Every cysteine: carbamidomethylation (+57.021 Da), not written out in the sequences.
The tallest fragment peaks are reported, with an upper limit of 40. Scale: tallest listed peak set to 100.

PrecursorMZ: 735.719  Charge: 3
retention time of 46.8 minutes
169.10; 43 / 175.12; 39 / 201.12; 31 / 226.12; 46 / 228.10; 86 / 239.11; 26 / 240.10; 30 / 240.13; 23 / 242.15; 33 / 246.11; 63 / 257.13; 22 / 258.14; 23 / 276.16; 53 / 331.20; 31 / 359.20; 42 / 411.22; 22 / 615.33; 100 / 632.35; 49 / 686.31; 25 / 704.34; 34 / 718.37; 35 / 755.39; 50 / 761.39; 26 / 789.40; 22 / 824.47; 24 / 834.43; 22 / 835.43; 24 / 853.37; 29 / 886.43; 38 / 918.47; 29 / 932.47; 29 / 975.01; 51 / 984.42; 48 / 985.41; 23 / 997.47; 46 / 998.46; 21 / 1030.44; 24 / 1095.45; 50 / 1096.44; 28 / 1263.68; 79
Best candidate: QQPALEQFPEAAAHSTPVKR
Confidence in the match: 0.90
Mods: none
Elemental formula: C97H153N29O30
Calculated mass: 2204.1338 Da
Explained intensity: 26%
Cleavages seen: 5 of 19
Measured neutral mass: 2204.135 Da
Marked peaks:
| m/z | ion |
|---|---|
| 175.12 | y(1) |
| 239.11 | b(2)-H2O |
| 240.10 | b(2)-NH3 |
| 257.13 | b(2) |
| 411.22 | internal PALE |
| 632.35 | y(12)^2+ |
| 761.39 | y(14)-NH3^2+ |
| 824.47 | y(7) |
| 834.43 | y(15)^2+ |
| 975.01 | y(18)^2+ |
| 1263.68 | y(12) |

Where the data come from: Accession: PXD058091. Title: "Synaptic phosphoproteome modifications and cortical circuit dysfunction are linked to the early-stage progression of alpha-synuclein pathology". Sample organism: Mus musculus. Sample conditions: strain: C57; material: sensorimotor cortex homogenate; treatment: alpha-synuclein preformed fibrils; time: 3 months post-injection; extract: phosphopeptide enrichment (PolyMAC). Proteolysis was carried out with trypsin. Run on Orbitrap Fusion Lumos, fragmented with HCD.